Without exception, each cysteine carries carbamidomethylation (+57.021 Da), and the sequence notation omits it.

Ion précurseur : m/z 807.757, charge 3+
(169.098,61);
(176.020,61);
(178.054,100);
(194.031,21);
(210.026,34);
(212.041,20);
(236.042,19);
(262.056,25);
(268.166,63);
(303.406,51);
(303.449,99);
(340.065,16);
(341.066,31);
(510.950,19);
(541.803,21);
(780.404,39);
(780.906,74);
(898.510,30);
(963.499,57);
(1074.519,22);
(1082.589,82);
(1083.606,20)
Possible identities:
  PAVVEPTLESQSTPSPTEQPAKK | 0.60
Precursor neutral mass: 2420.249 Da
Matched peaks:
169.098 b2
268.166 b3
541.803 y10^2
898.510 y8
963.499 y18^2
1082.589 y10

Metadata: The sample originates from Drosophila virilis. Recorded for this sample: treatment: FLAG pull-down of MSL2vir-FLAG; extract: anti-FLAG affinity purification, on-bead tryptic digest. Cleavage enzyme: trypsin. The spectra come from Q Exactive HF, and fragmentation was by HCD.